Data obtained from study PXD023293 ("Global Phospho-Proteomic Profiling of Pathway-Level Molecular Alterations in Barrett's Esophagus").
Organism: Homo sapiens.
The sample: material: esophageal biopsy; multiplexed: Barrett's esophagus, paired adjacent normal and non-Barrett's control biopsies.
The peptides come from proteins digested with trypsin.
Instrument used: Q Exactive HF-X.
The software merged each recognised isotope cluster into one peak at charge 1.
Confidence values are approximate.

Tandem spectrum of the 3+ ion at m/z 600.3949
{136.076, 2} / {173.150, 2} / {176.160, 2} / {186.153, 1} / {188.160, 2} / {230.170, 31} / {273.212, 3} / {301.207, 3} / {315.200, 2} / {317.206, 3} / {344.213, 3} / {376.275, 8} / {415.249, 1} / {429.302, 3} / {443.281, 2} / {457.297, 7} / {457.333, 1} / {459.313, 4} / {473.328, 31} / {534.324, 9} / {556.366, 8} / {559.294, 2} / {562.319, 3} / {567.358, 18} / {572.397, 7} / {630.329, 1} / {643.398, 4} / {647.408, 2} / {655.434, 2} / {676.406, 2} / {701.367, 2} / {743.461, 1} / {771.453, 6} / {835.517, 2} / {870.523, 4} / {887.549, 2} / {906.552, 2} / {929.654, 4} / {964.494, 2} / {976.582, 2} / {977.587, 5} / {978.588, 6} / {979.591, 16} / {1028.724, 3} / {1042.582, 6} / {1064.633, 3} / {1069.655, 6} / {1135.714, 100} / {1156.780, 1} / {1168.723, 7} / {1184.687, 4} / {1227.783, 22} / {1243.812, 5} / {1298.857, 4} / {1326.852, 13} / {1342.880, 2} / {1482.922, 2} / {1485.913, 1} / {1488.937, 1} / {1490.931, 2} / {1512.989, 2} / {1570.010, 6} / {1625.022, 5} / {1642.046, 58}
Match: [TMT6plex]-GGIVSQVK[TMT6plex]VPK[TMT6plex] - 99%
Formula: C74[13C]12H150N17[15N]3O20
Monoisotopic mass: 1798.1649 Da
Matched intensity: 36%
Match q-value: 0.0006
Organism: Homo sapiens
Neutral mass: 1798.163 Da
Order not shown by the fragments: none
Fragment assignments: 230.17 (cleaved tag), 473.33 (y(2)), 1227.78 (b(8)), 1326.85 (b(9)), 376.28 (y(1)), 556.37 (b(4)), 457.30 (b(3)), 572.40 (y(3)), 771.45 (b(6)), 1243.81 (y(7)), 1298.86 (a(9)), 870.52 (b(7)), 929.65 (y(4)), 643.40 (b(5)), 429.30 (a(3)), 1028.72 (y(5)), 344.21 (b(2)), 1342.88 (y(8)), 1512.99 (y(10)), 1156.78 (y(6)), 743.46 (a(6))